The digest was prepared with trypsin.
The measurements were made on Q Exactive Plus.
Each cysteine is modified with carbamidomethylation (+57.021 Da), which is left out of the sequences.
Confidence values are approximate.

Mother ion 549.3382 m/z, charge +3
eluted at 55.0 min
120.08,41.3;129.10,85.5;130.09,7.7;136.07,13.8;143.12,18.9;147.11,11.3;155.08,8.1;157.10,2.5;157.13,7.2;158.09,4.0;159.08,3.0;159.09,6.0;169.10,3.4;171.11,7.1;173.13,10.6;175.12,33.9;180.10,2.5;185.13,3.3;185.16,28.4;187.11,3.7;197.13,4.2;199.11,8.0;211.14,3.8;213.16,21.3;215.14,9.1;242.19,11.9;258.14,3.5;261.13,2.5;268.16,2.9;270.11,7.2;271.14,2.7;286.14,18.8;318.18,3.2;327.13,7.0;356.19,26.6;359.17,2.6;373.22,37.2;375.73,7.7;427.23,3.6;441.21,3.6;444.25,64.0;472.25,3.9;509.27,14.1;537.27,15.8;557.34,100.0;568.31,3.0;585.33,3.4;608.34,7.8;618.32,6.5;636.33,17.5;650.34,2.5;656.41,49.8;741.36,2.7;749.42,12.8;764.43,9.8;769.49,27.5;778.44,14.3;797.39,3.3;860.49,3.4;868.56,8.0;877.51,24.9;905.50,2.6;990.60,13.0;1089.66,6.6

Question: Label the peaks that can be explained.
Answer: y1 +R at 175.12 | y3 +PT at 373.22 | y3^2 at 187.11 | y4 +A at 444.25 | y5 +L at 557.34 | y6 +V at 656.41 | y7 +L at 769.49 | y8 +V at 868.56 | b2 +LK at 242.19 | b6 at 568.31 | b8 +PI at 778.44 | b9 +V at 877.51 | b10 +L at 990.60 | b11 +V at 1089.66 | y1-NH3 at 158.09 | y3-NH3 at 356.19 | y4-NH3 at 427.23 | b9-NH3 at 860.49 | internal-PG at 155.08 | internal-LA-CO at 157.13 | internal-AP at 169.10 | internal-PT-CO at 171.11 | internal-LA at 185.13 | internal-IV-CO at 185.16 | internal-PT at 199.11 | internal-PI at 211.14 | internal-IV at 213.16 | internal-GPI at 268.16 | internal-PGD at 270.11 | internal-PGDG at 327.13 | internal-PGDGPI at 537.27

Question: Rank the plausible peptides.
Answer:
  LKPGDGPIVLVLAPTR, very high

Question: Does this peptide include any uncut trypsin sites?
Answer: It has none.